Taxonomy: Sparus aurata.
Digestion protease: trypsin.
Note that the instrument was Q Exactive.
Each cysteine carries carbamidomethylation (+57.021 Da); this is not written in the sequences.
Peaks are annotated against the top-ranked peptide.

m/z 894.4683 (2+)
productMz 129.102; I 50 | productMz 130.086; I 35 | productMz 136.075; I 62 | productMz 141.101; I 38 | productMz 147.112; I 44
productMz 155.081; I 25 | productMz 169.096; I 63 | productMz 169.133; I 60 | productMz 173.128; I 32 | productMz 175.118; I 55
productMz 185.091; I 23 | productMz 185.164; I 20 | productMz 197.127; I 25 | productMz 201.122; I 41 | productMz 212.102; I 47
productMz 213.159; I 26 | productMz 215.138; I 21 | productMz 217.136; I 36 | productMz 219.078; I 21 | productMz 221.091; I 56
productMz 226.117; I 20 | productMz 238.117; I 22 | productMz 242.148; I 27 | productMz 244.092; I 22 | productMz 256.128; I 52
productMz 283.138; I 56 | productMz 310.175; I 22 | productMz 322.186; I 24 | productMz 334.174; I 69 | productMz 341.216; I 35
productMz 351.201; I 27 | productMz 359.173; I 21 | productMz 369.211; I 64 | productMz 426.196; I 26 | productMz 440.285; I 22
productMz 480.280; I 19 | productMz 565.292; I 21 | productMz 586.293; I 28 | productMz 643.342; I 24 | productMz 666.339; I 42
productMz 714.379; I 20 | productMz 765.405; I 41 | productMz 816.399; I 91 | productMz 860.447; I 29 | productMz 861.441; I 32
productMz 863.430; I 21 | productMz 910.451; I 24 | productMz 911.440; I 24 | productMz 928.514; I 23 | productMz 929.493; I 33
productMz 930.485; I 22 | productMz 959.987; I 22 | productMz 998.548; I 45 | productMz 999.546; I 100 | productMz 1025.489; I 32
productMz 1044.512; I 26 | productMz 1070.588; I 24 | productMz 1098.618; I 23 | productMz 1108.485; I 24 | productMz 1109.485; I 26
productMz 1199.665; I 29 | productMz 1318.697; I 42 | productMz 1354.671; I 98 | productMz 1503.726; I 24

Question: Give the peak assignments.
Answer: y1-18 129.102; y1-17 130.086; immonium Y 136.075; y1 147.112; a2 217.136; y2 310.175; b3 359.173; y4 480.280; y5 643.342; y6 714.379; y8 928.514; y10 1098.618; y11 1199.665

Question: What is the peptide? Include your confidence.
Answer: LMNETTAVTLAYGIYK
Confidence in the match: 0.95